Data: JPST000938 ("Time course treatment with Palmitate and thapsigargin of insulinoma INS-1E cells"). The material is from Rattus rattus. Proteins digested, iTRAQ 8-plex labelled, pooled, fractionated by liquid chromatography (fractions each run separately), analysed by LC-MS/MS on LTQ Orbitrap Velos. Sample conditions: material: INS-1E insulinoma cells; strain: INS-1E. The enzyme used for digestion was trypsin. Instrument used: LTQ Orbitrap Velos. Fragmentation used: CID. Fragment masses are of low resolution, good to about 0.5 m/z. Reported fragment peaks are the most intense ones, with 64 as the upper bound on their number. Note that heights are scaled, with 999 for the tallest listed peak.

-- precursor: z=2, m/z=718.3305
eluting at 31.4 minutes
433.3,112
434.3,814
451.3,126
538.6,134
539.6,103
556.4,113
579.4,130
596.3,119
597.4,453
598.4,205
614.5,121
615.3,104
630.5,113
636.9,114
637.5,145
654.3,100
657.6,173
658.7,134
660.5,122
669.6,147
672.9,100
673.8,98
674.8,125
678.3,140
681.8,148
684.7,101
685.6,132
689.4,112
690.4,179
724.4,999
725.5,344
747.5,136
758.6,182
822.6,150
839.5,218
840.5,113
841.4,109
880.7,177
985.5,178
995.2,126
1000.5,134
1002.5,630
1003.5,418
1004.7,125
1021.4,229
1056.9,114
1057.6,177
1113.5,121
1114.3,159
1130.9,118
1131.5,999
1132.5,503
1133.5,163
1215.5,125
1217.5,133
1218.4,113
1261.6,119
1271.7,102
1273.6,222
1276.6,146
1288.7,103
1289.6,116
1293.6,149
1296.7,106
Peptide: (+304.21)-EYDQC(+57.02)FNR
ID confidence: near certain, 99%
PTMs: an iTRAQ 8-plex tag on the N-terminus and carbamidomethylation on C5 | Theoretical neutral mass: 1434.6505 Da | Precursor error: -2.8 ppm | Backbone bonds with an ion: 6 of 7 | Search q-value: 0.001 | Source protein: RCG21156 (Triap1, A6J1U8) | Residues: 14-21 | Precursor neutral mass: 1434.646 Da
Fragment matches:
433.3,112 (none)
434.3,814 (b1)
451.3,126 (none)
538.6,134 (none)
539.6,103 (none)
556.4,113 (none)
579.4,130 (b2-H2O)
596.3,119 (y4)
597.4,453 (b2)
598.4,205 (b2 isotope)
614.5,121 (none)
615.3,104 (none)
630.5,113 (none)
636.9,114 (none)
637.5,145 (none)
654.3,100 (none)
657.6,173 (none)
658.7,134 (none)
660.5,122 (none)
669.6,147 (none)
672.9,100 (none)
673.8,98 (none)
674.8,125 (none)
678.3,140 (none)
681.8,148 (none)
684.7,101 (none)
685.6,132 (none)
689.4,112 (none)
690.4,179 (none)
724.4,999 (y5)
725.5,344 (y5 isotope)
747.5,136 (none)
758.6,182 (none)
822.6,150 (none)
839.5,218 (y6)
840.5,113 (none)
841.4,109 (none)
880.7,177 (none)
985.5,178 (none)
995.2,126 (none)
1000.5,134 (b5)
1002.5,630 (y7)
1003.5,418 (y7 isotope)
1004.7,125 (none)
1021.4,229 (none)
1056.9,114 (none)
1057.6,177 (none)
1113.5,121 (none)
1114.3,159 (none)
1130.9,118 (none)
1131.5,999 (none)
1132.5,503 (none)
1133.5,163 (none)
1215.5,125 (none)
1217.5,133 (none)
1218.4,113 (none)
1261.6,119 (b7)
1271.7,102 (none)
1273.6,222 (none)
1276.6,146 (none)
1288.7,103 (none)
1289.6,116 (none)
1293.6,149 (none)
1296.7,106 (none)